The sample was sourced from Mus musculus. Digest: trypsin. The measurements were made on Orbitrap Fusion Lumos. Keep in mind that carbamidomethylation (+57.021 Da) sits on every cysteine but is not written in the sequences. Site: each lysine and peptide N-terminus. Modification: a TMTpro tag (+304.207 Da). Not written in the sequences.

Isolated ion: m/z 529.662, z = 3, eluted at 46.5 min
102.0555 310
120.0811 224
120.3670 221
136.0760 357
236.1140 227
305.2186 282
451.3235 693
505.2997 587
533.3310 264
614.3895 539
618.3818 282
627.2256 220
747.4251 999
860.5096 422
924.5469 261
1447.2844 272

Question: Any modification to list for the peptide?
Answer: No, none to report.

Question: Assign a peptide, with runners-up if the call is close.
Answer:
1. AEIELLYK (near certain)

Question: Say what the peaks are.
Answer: 102.0555 is Imm-E | 136.0760 is Imm-Y | 305.2186 is whole tag | 451.3235 is y1 | 505.2997 is b2 | 533.3310 is y6-NH3 2+ | 614.3895 is y2 | 618.3818 is b3 | 747.4251 is b4 | 860.5096 is b5

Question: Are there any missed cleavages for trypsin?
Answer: No, none.

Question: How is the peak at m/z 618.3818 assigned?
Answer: Identity of m/z 618.3818: b3 - the first 3 residues (AEI), charge 1+.